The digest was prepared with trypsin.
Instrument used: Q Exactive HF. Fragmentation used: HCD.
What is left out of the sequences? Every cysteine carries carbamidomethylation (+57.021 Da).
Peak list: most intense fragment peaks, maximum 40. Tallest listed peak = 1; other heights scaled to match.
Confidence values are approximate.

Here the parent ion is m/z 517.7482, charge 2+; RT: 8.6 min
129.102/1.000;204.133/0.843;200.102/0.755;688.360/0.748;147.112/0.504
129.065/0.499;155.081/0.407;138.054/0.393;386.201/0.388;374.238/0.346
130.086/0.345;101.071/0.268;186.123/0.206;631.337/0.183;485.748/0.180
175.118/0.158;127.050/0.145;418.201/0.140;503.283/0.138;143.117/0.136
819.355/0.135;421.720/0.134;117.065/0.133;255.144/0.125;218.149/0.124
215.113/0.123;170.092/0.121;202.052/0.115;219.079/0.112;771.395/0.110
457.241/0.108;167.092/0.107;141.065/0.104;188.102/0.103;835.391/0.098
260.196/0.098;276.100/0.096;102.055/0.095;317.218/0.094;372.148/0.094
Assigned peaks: y1 +K at 147.112, y2 +G at 204.133, y3 +I at 317.218, y4 +G at 374.238, y5 +E at 503.283, y7 +GA at 631.337, y8 +G at 688.360, y9 +M[Oxidation] at 835.391, y9++ at 418.201, b2 +AG at 129.065, b3 +A at 200.102, y1-H2O at 129.102, y1-NH3 at 130.086, y2-H2O at 186.123, y9-CH4SO at 771.395, y9-CH4SO++ at 386.201, a2 at 101.071, precursor-CH4SO++ at 485.748, int(AM[Oxidation]) at 219.079, int(GAM[Oxidation]) at 276.100, imm(E) at 102.055
Best match: AGAM[Oxidation]GGAEGIGK, almost certain
Elemental formula: C41H71N13O16S
Monoisotopic mass: 1033.4862 Da
Bond coverage: 9 of 11
Observed mass: 1033.482 Da
Order taken from the database: A1-G2, G6-A7